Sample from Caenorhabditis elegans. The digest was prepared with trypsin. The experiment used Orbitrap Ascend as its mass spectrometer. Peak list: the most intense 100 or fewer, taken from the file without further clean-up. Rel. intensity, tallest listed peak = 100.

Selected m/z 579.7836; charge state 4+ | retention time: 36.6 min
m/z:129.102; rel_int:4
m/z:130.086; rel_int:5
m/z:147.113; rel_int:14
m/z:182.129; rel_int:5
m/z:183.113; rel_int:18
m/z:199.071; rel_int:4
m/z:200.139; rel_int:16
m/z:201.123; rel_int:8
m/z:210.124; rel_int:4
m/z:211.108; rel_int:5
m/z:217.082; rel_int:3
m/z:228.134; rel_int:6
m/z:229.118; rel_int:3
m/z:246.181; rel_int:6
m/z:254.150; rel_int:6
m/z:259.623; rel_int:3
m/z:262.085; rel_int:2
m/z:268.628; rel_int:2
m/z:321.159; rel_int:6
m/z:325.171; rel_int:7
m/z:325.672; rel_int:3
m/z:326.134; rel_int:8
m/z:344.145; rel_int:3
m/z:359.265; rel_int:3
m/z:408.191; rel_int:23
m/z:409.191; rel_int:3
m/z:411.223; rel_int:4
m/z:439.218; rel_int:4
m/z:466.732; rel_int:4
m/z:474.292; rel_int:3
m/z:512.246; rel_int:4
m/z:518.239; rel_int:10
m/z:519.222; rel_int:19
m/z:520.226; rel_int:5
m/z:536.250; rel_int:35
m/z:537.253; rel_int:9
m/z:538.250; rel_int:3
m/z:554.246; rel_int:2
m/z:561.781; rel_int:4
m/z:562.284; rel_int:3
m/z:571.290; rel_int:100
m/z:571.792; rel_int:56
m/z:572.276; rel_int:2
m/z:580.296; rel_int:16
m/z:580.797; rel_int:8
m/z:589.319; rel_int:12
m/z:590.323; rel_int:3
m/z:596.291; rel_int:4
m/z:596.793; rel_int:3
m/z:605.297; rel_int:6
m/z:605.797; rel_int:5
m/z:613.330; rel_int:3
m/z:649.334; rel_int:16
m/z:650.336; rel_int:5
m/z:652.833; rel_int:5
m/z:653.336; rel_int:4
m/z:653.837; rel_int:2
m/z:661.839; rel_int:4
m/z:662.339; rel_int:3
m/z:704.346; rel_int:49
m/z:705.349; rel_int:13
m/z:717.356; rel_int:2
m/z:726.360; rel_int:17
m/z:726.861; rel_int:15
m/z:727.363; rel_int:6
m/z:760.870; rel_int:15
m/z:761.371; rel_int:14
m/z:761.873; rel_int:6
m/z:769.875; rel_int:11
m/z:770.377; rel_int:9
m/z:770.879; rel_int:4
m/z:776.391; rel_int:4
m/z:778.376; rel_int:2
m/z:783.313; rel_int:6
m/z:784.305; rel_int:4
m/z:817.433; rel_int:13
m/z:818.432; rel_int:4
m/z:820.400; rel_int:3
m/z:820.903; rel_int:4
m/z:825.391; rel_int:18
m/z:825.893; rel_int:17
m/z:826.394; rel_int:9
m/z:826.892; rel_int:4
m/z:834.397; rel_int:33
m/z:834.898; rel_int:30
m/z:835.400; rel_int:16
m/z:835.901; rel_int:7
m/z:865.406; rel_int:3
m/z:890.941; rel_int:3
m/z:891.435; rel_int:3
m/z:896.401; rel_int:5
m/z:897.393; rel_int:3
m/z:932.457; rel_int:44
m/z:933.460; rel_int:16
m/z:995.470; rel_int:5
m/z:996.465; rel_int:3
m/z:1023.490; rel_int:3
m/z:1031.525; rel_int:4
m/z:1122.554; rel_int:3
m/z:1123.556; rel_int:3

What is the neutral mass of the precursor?
Neutral mass: 2315.105 Da; formula: (m/z − 1.00728) × 4.

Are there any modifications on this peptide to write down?
Yes, report propionamide on C20.

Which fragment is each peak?
129.10 [y(1)-H2O], 130.09 [y(1)-NH3], 147.11 [y(1)], 183.11 [int(SI-H2O)], 199.07 [int(ES-H2O)], 201.12 [int(SI)], 217.08 [int(ES)], 254.15 [b(3)-H2O], 259.62 [y(4)-H2O^2], 262.09 [int(SC[Propionamide])], 268.63 [y(4)^2], 321.16 [y(2)], 325.17 [y(5)^2], 325.67 [y(5)^2 isotope], 408.19 [y(3)], 409.19 [y(3) isotope], 512.25 [b(10)^2], 518.24 [y(4)-H2O], 519.22 [y(4)-NH3], 520.23 [y(4)-NH3 isotope], 536.25 [y(4)], 537.25 [y(4) isotope], 561.78 [b(11)^2], 562.28 [b(11)^2 isotope], 596.29 [b(12)-H2O^2], 596.79 [b(12)-H2O^2 isotope], 605.30 [b(12)^2], 605.80 [b(12)^2 isotope], 649.33 [y(5)], 650.34 [y(5) isotope], 652.83 [b(13)-H2O^2], 653.34 [b(13)-H2O^2 isotope], 653.84 [b(13)-H2O^2 2nd isotope], 661.84 [b(13)^2], 662.34 [b(13)^2 isotope], 717.36 [b(14)-H2O^2], 726.36 [b(14)^2], 726.86 [b(14)^2 isotope], 727.36 [b(14)^2 2nd isotope], 760.87 [b(15)-H2O^2], 761.37 [b(15)-H2O^2 isotope], 761.87 [b(15)-H2O^2 2nd isotope], 769.88 [b(15)^2], 770.38 [b(15)^2 isotope], 770.88 [b(15)^2 2nd isotope], 778.38 [y(6)], 825.39 [b(16)-H2O^2], 825.89 [b(16)-H2O^2 isotope], 826.39 [b(16)-H2O^2 2nd isotope], 826.89 [b(16)-H2O^2 3rd isotope], 834.40 [b(16)^2], 834.90 [b(16)^2 isotope], 835.40 [b(16)^2 2nd isotope], 835.90 [b(16)^2 3rd isotope], 865.41 [y(7)], 890.94 [b(17)^2], 891.44 [b(17)^2 isotope], 1023.49 [b(10)], 1122.55 [b(11)], 1123.56 [b(11) isotope]

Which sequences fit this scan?
GTIANDKGEHVSIESEIQSC[Propionamide]K
Posterior probability: 0.90

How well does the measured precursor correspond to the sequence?
Using the theoretical m/z of 579.7839, one obtains an error of -0.5 ppm.

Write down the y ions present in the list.
y1, y2, y3, y4, y5, y6 and y7.